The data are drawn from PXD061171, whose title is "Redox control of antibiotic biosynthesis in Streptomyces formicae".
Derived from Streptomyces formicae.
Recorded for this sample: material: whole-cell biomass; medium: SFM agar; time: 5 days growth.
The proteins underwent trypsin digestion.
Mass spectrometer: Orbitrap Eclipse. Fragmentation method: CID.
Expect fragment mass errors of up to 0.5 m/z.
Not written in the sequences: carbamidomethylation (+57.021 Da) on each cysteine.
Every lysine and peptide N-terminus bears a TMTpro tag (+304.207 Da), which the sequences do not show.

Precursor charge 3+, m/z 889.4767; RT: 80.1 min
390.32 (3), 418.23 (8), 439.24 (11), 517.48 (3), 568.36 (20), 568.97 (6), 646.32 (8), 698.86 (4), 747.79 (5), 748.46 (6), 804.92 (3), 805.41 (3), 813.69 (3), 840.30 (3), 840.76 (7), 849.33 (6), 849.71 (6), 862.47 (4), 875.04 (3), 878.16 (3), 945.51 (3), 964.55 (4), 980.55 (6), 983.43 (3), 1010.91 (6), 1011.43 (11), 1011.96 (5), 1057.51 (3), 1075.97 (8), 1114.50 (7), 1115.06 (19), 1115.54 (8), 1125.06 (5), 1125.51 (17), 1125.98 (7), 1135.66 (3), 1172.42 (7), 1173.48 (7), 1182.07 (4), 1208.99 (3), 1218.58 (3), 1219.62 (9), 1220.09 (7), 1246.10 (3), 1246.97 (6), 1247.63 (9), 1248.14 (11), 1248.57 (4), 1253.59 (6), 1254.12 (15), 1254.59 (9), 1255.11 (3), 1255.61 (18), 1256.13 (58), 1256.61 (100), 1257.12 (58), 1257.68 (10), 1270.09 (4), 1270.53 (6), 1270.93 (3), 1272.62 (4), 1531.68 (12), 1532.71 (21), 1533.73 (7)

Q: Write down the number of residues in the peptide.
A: 17 residues.

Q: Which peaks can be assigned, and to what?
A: y3 439.24, y9 1172.42, y12 1531.68, y14^2+ 1011.43, y15^2+ 1075.97, y16^2+ 1125.51, b1 418.23, b2 517.48, b3 646.32, b5 1135.66, b5^2+ 568.36, b9^2+ 804.92, b14^2+ 1115.06, y10-17 1254.59, a1 390.32

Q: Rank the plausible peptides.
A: IVEGKPYVNNGFWDTYR (high)